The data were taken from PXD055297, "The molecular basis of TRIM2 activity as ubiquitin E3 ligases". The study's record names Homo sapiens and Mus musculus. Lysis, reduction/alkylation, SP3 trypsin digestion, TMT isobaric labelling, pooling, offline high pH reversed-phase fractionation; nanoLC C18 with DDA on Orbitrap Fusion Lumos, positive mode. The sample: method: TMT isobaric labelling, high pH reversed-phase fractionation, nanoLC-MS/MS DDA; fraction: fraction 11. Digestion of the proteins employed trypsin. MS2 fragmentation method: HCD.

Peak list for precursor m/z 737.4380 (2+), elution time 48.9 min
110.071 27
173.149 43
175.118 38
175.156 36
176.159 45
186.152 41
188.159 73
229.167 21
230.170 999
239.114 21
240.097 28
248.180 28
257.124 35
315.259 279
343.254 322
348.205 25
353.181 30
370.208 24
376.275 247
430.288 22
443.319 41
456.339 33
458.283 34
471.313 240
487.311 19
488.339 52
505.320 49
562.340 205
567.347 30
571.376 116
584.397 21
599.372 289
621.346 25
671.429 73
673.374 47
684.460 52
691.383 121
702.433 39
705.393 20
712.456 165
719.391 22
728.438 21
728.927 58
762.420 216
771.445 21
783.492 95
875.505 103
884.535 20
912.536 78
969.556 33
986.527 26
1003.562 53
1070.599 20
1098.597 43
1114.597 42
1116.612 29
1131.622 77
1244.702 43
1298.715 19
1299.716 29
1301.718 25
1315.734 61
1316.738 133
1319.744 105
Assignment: (+229.16)-IQQIAEGEK(+229.16)
Assignment confidence: 99%
Modified residues: a TMT 6/10/11-plex tag on the N-terminus and a TMT 6/10/11-plex tag on K9; Elemental formula: C59[13C]8H114N14[15N]2O20; Theoretical neutral mass: 1472.8604 Da; Error: +0.7 ppm; Order taken from the database: none
Marked peaks:
230.170,intact tag
257.124,internal QQ
315.259,a1
343.254,b1
370.208,internal QQI
376.275,y1
443.319,a2
471.313,b2
487.311,y2-H2O
505.320,y2
562.340,y3
571.376,a3
599.372,b3
673.374,y4-H2O
684.460,a4
691.383,y4
712.456,b4
728.438,precursor-H2O 2+
728.927,precursor-NH3 2+
762.420,y5
783.492,b5
875.505,y6
884.535,a6
912.536,b6
969.556,b7
986.527,y7-NH3
1003.562,y7
1070.599,a8
1098.597,b8
1114.597,y8-NH3
1131.622,y8